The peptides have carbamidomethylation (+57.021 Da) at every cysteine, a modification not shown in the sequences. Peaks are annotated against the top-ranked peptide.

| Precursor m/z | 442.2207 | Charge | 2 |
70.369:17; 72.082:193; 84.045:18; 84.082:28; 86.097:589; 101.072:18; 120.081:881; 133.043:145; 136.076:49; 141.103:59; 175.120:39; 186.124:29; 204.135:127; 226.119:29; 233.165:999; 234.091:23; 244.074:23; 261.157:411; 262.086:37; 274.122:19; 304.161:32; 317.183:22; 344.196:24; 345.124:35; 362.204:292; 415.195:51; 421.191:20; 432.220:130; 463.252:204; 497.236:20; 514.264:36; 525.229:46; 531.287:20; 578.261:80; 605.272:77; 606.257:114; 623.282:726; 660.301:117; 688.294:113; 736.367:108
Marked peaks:
ion	m/z
y1	175.120
y3	421.191
y5	623.282
y6	736.367
b2	261.157
b3	362.204
b4	463.252
y5-H2O	605.272
y5-NH3	606.257
b3-H2O	344.196
a2	233.165
imm. L/I	86.097
imm. F	120.081
Putative peptide: FLTTMDR
Reliability: 90%
Other possibilities: none found
Theoretical neutral mass: 882.4269 Da
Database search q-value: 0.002
Observed mass: 882.427 Da

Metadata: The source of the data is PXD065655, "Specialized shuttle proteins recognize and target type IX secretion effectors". Sample: Flavobacterium johnsoniae. Sample conditions: strain: CJ1827 (streptomycin-resistant derivative of ATCC 17061); material: cell lysate; medium: Casitone Yeast Extract (CYE); extract: anti-GFP co-immunoprecipitation after DSSO cross-linking. Proteins were digested with trypsin. Acquisition instrument: Q Exactive Plus. These are deconvoluted peaks, so an ion of higher charge, the precursor included, can appear at its 1+ m/z.